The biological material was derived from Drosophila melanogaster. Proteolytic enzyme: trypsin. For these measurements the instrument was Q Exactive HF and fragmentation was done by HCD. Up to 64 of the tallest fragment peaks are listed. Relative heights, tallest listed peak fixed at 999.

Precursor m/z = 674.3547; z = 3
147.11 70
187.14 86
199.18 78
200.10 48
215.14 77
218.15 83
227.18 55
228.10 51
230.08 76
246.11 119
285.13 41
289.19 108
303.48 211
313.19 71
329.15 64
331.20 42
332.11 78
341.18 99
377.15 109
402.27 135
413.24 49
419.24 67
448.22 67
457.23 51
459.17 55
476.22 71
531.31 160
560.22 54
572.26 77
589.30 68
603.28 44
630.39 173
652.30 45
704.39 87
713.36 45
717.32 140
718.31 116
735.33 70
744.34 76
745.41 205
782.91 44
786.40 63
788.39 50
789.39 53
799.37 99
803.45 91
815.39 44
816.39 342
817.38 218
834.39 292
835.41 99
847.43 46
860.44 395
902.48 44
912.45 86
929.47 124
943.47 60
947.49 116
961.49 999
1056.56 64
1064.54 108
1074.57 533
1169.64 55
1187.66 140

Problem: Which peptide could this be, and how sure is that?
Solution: SGTIFDNVLITDDVELAAK (prob. 99%)

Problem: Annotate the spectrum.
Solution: y1 at 147.11, int TI-28 at 187.14, int LI-28 at 199.18, int TI at 215.14, y2 at 218.15, int LI at 227.18, b3-18 at 228.10, int DN at 230.08, b3 at 246.11, y3 at 289.19, int DNV at 329.15, int TDD at 332.11, b4-18 at 341.18, int FDN at 377.15, y4 at 402.27, int VELA at 413.24, int DVEL at 457.23, int DDVE at 459.17, int FDNV at 476.22, y5 at 531.31, b6-18 at 603.28, y6 at 630.39, b7-18 at 717.32, b7-17 at 718.31, b7 at 735.33, y7 at 745.41, b8-18 at 816.39, b8-17 at 817.38, b8 at 834.39, y8 at 860.44, b9-18 at 929.47, y9-18 at 943.47, b9 at 947.49, y9 at 961.49, y10-18 at 1056.56, y10 at 1074.57, y11-18 at 1169.64, y11 at 1187.66

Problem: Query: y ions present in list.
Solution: y1, y2, y3, y4, y5, y6, y7, y8, y9, y10 and y11.

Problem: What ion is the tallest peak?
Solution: That peak, m/z 961.49, is y9: the last 9 residues (TDDVELAAK), charge 1+.